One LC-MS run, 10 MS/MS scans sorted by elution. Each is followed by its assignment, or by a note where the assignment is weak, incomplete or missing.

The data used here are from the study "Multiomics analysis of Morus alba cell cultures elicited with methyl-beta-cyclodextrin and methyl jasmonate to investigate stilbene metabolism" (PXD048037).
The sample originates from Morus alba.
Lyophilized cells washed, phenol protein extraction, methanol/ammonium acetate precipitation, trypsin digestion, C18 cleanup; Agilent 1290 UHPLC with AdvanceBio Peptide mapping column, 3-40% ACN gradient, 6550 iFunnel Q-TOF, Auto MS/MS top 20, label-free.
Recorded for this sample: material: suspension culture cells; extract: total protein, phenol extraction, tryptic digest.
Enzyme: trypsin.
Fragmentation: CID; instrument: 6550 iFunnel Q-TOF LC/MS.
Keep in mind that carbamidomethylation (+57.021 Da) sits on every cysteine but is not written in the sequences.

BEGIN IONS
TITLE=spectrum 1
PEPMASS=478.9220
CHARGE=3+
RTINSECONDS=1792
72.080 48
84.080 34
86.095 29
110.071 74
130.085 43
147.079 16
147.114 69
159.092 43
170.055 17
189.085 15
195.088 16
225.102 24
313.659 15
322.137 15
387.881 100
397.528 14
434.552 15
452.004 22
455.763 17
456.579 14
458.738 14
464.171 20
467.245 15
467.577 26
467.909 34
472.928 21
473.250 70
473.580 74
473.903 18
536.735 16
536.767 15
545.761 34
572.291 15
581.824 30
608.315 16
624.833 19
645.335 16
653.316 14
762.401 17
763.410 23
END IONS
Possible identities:
* WSHELVNHSVVK: speculative
Assignments:
mz,ion
72.080,immonium V
84.080,immonium K-NH3
86.095,immonium L/I
110.071,immonium H
130.085,y1-NH3
147.114,y1
159.092,immonium W
387.881,y10+++
473.250,prec-NH3+++
473.580,prec-NH3+++ M+1
545.761,b9++
624.833,y11++
653.316,b5

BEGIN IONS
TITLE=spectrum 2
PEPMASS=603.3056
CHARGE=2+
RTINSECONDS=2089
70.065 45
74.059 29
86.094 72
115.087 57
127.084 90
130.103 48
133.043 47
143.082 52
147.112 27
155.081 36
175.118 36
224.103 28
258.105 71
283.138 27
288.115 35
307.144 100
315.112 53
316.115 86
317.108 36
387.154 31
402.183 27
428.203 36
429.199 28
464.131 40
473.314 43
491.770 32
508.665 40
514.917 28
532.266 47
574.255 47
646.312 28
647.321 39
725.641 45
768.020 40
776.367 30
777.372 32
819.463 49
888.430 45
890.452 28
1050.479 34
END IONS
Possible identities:
* AADESTGTIGKR: tentative
Assignments:
mz,ion
74.059,immonium T
86.094,immonium L/I
115.087,a2
143.082,b2
175.118,y1
258.105,b3
387.154,b4
473.314,y4
532.266,y10++
819.463,y8

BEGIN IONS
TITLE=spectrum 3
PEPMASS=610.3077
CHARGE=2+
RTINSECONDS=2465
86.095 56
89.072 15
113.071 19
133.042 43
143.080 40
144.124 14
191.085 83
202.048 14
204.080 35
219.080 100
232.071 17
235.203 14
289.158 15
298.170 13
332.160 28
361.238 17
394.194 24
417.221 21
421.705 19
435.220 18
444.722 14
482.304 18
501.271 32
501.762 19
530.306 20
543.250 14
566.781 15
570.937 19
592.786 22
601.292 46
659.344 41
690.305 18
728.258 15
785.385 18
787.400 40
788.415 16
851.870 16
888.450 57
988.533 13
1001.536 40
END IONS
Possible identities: unidentified

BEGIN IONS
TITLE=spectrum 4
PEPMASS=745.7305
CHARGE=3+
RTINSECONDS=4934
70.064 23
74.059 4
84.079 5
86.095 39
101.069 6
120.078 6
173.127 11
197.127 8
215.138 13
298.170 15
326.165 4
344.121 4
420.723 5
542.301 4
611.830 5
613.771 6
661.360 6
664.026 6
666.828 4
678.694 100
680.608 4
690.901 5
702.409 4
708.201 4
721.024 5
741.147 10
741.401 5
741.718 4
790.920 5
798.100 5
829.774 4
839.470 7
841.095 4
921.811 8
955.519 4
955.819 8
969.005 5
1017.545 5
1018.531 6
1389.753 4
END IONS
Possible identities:
* SLPPLFEETPNAVHELTIAR with an M+1 precursor: fair
Assignments:
mz,ion
70.064,immonium P
74.059,immonium T
86.095,immonium L/I
120.078,immonium F
173.127,a2
298.170,b3
661.360,y12++
678.694,y18+++
702.409,y6
839.470,y7
969.005,y17++

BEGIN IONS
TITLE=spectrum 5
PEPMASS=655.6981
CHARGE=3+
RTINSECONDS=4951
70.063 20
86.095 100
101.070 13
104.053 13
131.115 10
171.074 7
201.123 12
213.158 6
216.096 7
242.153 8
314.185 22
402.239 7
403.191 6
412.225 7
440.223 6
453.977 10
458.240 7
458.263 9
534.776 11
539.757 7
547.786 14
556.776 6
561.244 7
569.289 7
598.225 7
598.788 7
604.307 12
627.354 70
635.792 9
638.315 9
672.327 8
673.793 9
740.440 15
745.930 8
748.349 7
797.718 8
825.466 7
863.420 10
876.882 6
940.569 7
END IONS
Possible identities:
* LTNPETLQQSLLPQLNR: good
Assignments:
mz,ion
70.063,immonium P
86.095,immonium L/I
101.070,immonium Q
201.123,int(SL)
216.096,int(TN)
314.185,y5++
402.239,y3
569.289,int(PETLQ)
627.354,y5
638.315,b6-H2O
740.440,y6
940.569,y8

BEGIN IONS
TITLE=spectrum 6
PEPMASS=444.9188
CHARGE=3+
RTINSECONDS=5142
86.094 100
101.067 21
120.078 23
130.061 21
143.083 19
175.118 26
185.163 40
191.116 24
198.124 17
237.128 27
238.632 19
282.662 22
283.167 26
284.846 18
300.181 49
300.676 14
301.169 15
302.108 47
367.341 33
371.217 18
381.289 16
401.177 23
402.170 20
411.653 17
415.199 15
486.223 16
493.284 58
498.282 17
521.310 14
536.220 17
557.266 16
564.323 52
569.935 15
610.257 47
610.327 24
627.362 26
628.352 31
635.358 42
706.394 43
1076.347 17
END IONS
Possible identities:
* IVDWLAAAFK(+43.01)R: good
Assignments:
mz,ion
86.094,immonium L/I
120.078,immonium F
175.118,y1
185.163,a2
238.632,y3-NH3++
282.662,y4++
401.177,int(VDW)
493.284,y3
564.323,y4
610.327,y10++
635.358,y5
706.394,y6

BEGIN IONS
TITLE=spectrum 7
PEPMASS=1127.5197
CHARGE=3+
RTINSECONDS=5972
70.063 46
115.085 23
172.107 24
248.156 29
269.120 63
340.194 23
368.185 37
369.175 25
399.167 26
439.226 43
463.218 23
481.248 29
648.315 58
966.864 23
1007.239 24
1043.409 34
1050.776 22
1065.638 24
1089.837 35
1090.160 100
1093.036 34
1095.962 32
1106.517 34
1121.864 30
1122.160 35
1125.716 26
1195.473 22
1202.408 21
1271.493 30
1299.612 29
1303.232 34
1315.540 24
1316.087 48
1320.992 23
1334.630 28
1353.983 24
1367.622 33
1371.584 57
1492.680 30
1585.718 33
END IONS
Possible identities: unassigned

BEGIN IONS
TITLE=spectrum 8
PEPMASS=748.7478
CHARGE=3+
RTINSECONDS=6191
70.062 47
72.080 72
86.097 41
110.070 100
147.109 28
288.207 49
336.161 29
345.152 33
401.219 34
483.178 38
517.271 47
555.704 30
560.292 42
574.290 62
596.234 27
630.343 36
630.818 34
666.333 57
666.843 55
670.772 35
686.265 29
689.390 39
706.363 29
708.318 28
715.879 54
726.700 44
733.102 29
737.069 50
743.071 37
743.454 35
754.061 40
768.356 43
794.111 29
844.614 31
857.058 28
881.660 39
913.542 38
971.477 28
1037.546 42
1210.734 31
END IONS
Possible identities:
* SAGHAQFTPLHLAVALINDLR: tentative
Assignments:
mz,ion
70.062,immonium P
72.080,immonium V
86.097,immonium L/I
110.070,immonium H
288.207,y2
517.271,y4
574.290,b11++
630.818,b12++
715.879,b14++
743.071,prec-NH3+++
743.454,y6
913.542,y8

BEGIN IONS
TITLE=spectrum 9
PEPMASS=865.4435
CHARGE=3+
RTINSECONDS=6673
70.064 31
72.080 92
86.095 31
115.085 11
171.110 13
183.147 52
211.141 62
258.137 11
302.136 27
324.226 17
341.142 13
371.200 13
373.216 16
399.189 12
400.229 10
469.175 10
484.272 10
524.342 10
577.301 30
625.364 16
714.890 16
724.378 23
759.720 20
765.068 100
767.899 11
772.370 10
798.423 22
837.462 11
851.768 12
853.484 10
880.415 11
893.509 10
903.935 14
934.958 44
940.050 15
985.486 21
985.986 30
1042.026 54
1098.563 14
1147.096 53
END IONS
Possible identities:
* SDVPIITPNELAEADGLLFGFPTR with a sodium ion in place of a proton (+21.982 Da); the site is not settled: tentative
Assignments:
mz,ion
70.064,immonium P
72.080,immonium V
86.095,immonium L/I
302.136,b3
324.226,int(PII)
373.216,y3
399.189,b4
577.301,y5
625.364,b6
724.378,y6
765.068,y21+++
837.462,y7
934.958,y17++
985.486,y18++
985.986,y18++ M+1
1042.026,y19++
1098.563,y20++
1147.096,y21++

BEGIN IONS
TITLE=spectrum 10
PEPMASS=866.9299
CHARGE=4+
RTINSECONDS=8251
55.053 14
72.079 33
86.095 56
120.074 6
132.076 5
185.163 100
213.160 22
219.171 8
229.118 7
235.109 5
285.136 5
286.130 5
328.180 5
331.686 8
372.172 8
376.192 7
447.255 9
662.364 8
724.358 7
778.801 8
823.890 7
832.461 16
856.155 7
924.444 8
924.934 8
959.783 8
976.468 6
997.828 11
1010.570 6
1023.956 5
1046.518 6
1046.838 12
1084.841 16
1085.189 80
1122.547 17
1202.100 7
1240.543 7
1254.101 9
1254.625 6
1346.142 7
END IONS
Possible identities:
* VLDFLSFHPESMLTFAWLFDDVGIPINYR with a sodium ion in place of a proton (+21.982 Da) (unlocalised): tentative
Assignments:
mz,ion
72.079,immonium V
86.095,immonium L/I
185.163,a2
213.160,b2
229.118,int(LD)
235.109,int(SF)
285.136,int(FH)
328.180,b3
331.686,y5++
662.364,y5
832.461,y7
924.444,y15++
959.783,y24+++
1046.518,y26+++
1084.841,y27+++
1122.547,y28+++
1254.625,b11-H2O